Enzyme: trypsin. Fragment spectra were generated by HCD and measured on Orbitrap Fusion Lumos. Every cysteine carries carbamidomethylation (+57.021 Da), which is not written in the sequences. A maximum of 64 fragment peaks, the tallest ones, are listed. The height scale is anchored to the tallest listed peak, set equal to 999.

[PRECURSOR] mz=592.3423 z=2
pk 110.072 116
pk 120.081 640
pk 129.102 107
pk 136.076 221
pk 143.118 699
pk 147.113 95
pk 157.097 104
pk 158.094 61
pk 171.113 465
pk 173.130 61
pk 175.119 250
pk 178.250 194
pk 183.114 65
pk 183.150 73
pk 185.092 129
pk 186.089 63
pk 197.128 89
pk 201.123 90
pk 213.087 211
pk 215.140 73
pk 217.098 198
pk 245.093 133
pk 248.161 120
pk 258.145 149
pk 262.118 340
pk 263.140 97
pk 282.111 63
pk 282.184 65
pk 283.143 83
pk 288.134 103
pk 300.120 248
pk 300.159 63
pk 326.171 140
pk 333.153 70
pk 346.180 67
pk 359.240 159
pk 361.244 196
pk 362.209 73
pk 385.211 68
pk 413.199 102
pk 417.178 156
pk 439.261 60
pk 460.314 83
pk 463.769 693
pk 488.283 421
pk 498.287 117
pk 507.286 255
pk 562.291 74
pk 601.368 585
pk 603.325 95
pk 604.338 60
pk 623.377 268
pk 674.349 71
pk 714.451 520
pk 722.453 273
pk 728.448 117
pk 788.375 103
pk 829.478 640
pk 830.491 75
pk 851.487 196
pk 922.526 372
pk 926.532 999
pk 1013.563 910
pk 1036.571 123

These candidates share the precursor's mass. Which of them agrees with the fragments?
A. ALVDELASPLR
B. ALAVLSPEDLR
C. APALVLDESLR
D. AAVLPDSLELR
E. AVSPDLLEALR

The answer is E. For the b and y ions, the match counts are 1 for A, 1 for B, 1 for C, 1 for D and 12 for E.

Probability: 90%
Matched peaks: 175.119 (y1), 359.240 (y3), 488.283 (y4), 601.368 (y5), 714.451 (y6), 829.478 (y7), 926.532 (y8), 463.769 (y8 2+), 1013.563 (y9), 507.286 (y9 2+), 171.113 (b2), 258.145 (b3), 158.094 (y1-NH3), 143.118 (a2), 157.097 (internal SP-CO), 185.092 (internal SP), 213.087 (internal PD), 282.111 (internal SPD-H2O), 300.120 (internal SPD), 326.171 (internal PDL)
Further peaks fit a co-eluting peptide: FNAEVYVLTK (2+), giving 147.113 (y1), 248.161 (y2), 262.118 (b2), 361.244 (y3), 460.314 (y4), 623.377 (y5), 851.487 (y7), 922.526 (y8), 1036.571 (y9)